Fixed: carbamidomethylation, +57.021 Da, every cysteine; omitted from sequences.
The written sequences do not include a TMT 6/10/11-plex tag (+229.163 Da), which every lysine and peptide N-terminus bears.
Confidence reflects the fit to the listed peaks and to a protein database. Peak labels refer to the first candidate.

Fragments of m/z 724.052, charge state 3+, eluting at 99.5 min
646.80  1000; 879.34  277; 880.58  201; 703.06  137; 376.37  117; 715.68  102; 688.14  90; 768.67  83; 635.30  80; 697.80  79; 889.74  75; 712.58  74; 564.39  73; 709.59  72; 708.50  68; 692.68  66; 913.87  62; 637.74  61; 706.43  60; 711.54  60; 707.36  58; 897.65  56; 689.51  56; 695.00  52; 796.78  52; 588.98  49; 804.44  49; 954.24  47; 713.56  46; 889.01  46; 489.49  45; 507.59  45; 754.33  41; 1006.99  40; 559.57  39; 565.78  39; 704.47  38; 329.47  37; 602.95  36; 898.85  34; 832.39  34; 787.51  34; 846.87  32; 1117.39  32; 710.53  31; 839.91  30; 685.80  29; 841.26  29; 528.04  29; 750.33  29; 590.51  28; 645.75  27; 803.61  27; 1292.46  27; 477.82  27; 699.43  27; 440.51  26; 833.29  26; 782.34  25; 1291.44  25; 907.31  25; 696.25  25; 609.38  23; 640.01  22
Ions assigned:
  376.37 y1
  564.39 y3
  588.98 b8²⁺
  635.30 y4
  646.80 b9²⁺
  695.00 b10²⁺
  768.67 b11²⁺
  782.34 y5
  832.39 b13²⁺
  879.34 y6
Possible sequences: {"DRPQSSIYDPFAGMK": "firm, 99%"}
Modified residues: only the fixed ones; Chemical formula: C91[13C]8H154N22[15N]2O28S; Explained intensity: 41%; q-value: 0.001; Stretches of unproven order: D1-Y8

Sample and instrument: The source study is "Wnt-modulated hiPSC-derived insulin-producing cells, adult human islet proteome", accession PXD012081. Sample: Homo sapiens. The study tests whether modulating Wnt signalling (WNT3A, WNT4, WNT5A, WNT5B, WNT5A plus WNT5B, or the tankyrase inhibitor G007-LK) helps hiPSC-derived stage 7 insulin-producing cells mature toward adult human islets. Cells from three hiPSC lines at stages S6, S7 day 7, S7 day 14 and Wnt-modulated S7 cells, together with pooled adult human islets, were compared by TMT 11-plex global proteomics. Each LC-MS run is one basic-pH fraction of a multiplexed pool, so each run holds all conditions. Sample details: run type: fraction series; material: hiPSC-derived pancreatic endocrine cells and adult pancreatic islets (mixed in TMT pool); extract: basic pH reversed-phase peptide fraction. Peptides were produced with trypsin as the protease. Tandem mass spectra were obtained on Orbitrap Fusion by means of CID fragmentation. MS2 resolution: low (0.5 m/z tolerance).